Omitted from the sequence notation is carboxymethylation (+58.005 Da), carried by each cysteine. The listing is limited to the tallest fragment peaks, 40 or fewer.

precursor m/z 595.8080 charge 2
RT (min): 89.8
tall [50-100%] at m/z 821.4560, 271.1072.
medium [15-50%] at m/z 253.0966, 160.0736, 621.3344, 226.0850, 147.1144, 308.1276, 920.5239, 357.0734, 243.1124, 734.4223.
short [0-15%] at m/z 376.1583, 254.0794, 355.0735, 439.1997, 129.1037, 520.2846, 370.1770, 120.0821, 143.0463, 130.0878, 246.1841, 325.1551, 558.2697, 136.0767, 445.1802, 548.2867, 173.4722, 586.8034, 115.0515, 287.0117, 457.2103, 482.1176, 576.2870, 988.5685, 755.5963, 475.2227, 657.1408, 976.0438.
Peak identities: 115.0515 -> a1; 129.1037 -> y1-H2O; 130.0878 -> y1-NH3; 143.0463 -> b1; 147.1144 -> y1; 243.1124 -> a2; 246.1841 -> y2; 253.0966 -> b2-H2O; 254.0794 -> b2-NH3; 271.1072 -> b2; 370.1770 -> b3; 376.1583 -> int LTC; 439.1997 -> b4-H2O; 457.2103 -> b4; 520.2846 -> y4; 586.8034 -> p-H2O++; 621.3344 -> y5; 734.4223 -> y6; 821.4560 -> y7; 920.5239 -> y8
Best hit: [+27.9949]-NQVSLTCLVK
Match confidence: very likely, 85%
Elemental formula: C50H87N13O18S
Share of listed intensity explained: 66%
Cleavages seen: 8 of 9
Precursor neutral mass: 1189.601 Da

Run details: The peptides come from proteins digested with trypsin. Measured on Orbitrap Fusion.